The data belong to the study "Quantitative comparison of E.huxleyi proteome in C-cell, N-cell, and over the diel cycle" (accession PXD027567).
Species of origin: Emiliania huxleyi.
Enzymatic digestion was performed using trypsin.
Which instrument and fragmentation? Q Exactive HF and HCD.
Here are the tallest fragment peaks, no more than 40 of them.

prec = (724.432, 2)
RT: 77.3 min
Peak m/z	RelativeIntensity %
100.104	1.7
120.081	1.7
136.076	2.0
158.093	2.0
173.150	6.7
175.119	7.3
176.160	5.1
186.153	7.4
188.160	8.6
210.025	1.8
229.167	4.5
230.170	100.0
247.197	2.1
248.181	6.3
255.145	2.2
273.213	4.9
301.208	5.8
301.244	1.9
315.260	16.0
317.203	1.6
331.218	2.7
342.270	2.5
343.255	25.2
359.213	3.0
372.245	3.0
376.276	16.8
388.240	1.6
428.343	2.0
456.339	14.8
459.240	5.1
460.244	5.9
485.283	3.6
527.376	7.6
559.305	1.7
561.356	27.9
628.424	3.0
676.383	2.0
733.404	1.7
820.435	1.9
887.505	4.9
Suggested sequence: [+229.1629]-ILATSGN[+0.9840]GQK[+229.1629]
Certainty: 0.99
Chemical formula: C57[13C]8H112N14[15N]2O20; Theoretical neutral mass: 1446.8448 Da; Matched intensity: 69%; Cleavages seen: 8 of 9; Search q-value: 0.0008
Fragment assignments: [(230.17, "whole tag"), (315.26, "a1+"), (343.26, "b1+"), (376.28, "y1+"), (428.34, "a2+"), (456.34, "b2+"), (527.38, "b3+"), (561.36, "y3+"), (628.42, "b4+"), (676.38, "y4+"), (733.40, "y5+"), (820.44, "y6+"), (887.51, "b7+")]